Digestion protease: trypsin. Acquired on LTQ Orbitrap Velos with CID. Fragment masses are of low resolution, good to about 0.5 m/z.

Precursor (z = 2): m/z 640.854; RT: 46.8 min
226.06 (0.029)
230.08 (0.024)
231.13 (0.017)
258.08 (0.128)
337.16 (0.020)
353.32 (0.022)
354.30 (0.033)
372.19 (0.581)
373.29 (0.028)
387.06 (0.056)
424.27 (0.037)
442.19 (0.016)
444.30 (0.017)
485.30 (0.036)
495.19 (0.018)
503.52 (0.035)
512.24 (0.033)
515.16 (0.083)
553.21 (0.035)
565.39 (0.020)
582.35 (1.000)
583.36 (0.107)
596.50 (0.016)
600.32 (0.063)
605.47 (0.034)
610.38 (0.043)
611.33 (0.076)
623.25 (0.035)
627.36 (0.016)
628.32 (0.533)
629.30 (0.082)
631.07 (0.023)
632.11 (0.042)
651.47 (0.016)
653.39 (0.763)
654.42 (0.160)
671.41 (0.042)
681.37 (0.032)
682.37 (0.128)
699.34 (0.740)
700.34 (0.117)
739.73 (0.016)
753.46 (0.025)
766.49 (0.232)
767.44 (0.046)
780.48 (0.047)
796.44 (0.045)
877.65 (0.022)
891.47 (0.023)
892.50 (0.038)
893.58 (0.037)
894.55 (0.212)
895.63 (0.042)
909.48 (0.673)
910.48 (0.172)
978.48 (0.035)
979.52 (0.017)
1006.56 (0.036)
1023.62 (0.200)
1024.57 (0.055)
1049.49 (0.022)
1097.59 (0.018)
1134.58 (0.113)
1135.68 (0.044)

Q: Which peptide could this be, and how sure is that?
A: AWEQLAPLPQK, 0.99

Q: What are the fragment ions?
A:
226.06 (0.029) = unassigned
230.08 (0.024) = a2
231.13 (0.017) = unassigned
258.08 (0.128) = b2
337.16 (0.020) = unassigned
353.32 (0.022) = unassigned
354.30 (0.033) = y3-H2O
372.19 (0.581) = y3
373.29 (0.028) = y3 M+1
387.06 (0.056) = b3
424.27 (0.037) = unassigned
442.19 (0.016) = unassigned
444.30 (0.017) = unassigned
485.30 (0.036) = y4
495.19 (0.018) = unassigned
503.52 (0.035) = unassigned
512.24 (0.033) = y9++
515.16 (0.083) = b4
553.21 (0.035) = unassigned
565.39 (0.020) = y5-NH3
582.35 (1.000) = y5
583.36 (0.107) = y5 M+1
596.50 (0.016) = unassigned
600.32 (0.063) = a5
605.47 (0.034) = y10++
610.38 (0.043) = b5-H2O
611.33 (0.076) = b5-NH3
623.25 (0.035) = unassigned
627.36 (0.016) = unassigned
628.32 (0.533) = b5
629.30 (0.082) = b5 M+1
631.07 (0.023) = unassigned
632.11 (0.042) = unassigned
651.47 (0.016) = unassigned
653.39 (0.763) = y6
654.42 (0.160) = y6 M+1
671.41 (0.042) = a6
681.37 (0.032) = b6-H2O
682.37 (0.128) = b6-NH3
699.34 (0.740) = b6
700.34 (0.117) = b6 M+1
739.73 (0.016) = unassigned
753.46 (0.025) = unassigned
766.49 (0.232) = y7
767.44 (0.046) = y7 M+1
780.48 (0.047) = unassigned
796.44 (0.045) = b7
877.65 (0.022) = unassigned
891.47 (0.023) = b8-H2O
892.50 (0.038) = b8-NH3
893.58 (0.037) = unassigned
894.55 (0.212) = y8
895.63 (0.042) = y8 M+1
909.48 (0.673) = b8
910.48 (0.172) = b8 M+1
978.48 (0.035) = unassigned
979.52 (0.017) = unassigned
1006.56 (0.036) = unassigned
1023.62 (0.200) = y9
1024.57 (0.055) = y9 M+1
1049.49 (0.022) = unassigned
1097.59 (0.018) = unassigned
1134.58 (0.113) = b10
1135.68 (0.044) = b10 M+1

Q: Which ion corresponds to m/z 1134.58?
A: m/z 1134.58: b10, the first 10 residues (AWEQLAPLPQ), charge 1+.

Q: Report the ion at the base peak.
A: m/z: 582.35 | Ion: y5 | Description: the last 5 residues (PLPQK), charge 1+

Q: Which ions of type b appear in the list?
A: b2, b3, b4, b5, b6, b7, b8 and b10.

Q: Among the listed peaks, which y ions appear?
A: y3, y4, y5, y6, y7, y8, y9 and y10.